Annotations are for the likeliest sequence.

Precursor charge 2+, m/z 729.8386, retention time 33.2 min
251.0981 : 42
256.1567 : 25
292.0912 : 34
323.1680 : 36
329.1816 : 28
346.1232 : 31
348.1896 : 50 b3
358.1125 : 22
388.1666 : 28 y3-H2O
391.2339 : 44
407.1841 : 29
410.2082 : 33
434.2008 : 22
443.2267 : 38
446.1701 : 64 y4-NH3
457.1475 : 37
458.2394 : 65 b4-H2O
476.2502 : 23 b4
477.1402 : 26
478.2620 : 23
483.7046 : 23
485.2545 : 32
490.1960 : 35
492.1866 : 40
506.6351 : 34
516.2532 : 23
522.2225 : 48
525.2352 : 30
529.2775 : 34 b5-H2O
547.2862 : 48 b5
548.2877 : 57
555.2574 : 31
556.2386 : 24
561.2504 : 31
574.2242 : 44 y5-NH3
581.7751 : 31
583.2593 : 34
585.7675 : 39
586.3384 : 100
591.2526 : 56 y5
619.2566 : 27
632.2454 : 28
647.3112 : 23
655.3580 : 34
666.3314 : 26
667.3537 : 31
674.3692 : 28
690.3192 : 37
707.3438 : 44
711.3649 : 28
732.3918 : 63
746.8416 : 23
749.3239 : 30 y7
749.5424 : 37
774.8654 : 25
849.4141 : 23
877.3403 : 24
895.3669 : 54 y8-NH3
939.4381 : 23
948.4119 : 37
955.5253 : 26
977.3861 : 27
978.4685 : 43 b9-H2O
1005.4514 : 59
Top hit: SFLQAYGTQGC[Carbamidomethyl]QV
Confidence: probable
Next best: none found
Chemical formula: C63H95N17O21S
Theoretical neutral mass: 1457.6609 Da
Mass error: +1.2 ppm
Share of listed intensity explained: 23%
Precursor neutral mass: 1457.663 Da

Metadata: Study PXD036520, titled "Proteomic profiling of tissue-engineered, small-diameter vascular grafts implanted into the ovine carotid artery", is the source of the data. Sample organism: Ovis aries. The proteins underwent trypsin digestion. The peptides were measured on timsTOF Pro.